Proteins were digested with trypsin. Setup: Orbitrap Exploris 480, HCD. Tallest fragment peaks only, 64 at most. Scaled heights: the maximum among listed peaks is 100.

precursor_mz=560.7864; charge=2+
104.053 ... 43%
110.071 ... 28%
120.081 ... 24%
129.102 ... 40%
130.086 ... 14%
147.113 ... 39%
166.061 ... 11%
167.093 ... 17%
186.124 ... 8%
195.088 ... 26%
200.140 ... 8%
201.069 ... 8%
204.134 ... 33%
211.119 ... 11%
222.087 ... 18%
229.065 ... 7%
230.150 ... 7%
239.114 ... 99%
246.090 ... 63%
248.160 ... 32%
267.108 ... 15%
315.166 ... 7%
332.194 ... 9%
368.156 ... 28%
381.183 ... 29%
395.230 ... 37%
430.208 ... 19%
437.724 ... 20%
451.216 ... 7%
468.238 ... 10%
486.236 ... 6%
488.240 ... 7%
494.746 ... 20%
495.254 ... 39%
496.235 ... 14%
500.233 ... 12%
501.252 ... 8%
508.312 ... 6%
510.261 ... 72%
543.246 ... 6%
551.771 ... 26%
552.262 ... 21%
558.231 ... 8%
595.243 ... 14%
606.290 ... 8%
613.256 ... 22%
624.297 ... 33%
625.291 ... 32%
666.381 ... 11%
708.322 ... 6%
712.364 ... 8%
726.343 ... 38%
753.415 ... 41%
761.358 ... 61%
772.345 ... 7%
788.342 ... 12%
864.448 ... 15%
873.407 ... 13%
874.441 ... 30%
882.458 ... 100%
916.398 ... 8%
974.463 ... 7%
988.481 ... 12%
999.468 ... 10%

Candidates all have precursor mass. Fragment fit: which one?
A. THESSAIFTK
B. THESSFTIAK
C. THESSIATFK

Answer: A
The counts of b and y ions that match are 14 for A, 8 for B and 10 for C.

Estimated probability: 99%
Identified fragments: 110.071 (immonium H), 120.081 (immonium F), 129.102 (y1-H2O), 130.086 (y1-NH3), 147.113 (y1), 211.119 (a2), 230.150 (y2-H2O), 239.114 (b2), 248.160 (y2), 267.108 (internal-HE), 368.156 (b3), 395.230 (y3), 501.252 (y9-H2O²⁺), 508.312 (y4), 510.261 (y9²⁺), 595.243 (b6-H2O), 613.256 (b6), 666.381 (y6), 726.343 (b7), 753.415 (y7), 864.448 (y8-H2O), 873.407 (b8), 882.458 (y8), 974.463 (b9)
Likely also present: MNLHEYQGK (2+), giving 204.134 (y2), 246.090 (b2), 332.194 (y3), 495.254 (y4), 496.235 (b4), 624.297 (y5), 761.358 (y6), 788.342 (b6), 874.441 (y7), 916.398 (b7), 988.481 (y8)